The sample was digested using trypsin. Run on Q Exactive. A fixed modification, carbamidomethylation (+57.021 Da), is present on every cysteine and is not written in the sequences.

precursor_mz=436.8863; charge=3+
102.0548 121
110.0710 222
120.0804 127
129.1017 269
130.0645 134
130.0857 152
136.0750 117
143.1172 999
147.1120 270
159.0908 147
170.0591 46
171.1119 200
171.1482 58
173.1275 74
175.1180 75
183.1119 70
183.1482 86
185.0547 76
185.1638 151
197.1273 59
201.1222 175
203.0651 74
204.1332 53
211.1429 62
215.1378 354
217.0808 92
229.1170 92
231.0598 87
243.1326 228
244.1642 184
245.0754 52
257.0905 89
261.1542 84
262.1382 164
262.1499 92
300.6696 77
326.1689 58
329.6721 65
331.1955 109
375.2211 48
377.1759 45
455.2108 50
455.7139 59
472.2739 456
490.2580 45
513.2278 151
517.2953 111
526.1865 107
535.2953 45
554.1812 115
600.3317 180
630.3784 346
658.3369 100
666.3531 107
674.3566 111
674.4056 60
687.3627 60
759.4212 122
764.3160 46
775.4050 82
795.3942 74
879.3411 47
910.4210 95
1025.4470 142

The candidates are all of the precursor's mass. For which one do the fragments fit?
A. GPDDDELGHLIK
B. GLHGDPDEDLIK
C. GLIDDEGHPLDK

C. Looking at matched b and y ions, we get 1 for A, 2 for B and 11 for C.

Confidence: 0.99
Peak labels: 147.1120 (y1); 262.1382 (y2); 375.2211 (y3); 472.2739 (y4); 666.3531 (y6); 795.3942 (y7); 910.4210 (y8); 455.7139 (y8^2); 1025.4470 (y9); 513.2278 (y9^2); 171.1119 (b2); 129.1017 (y1-H2O); 130.0857 (y1-NH3); 143.1172 (a2); 326.1689 (internal PLD); 102.0548 (imm. E); 110.0710 (imm. H)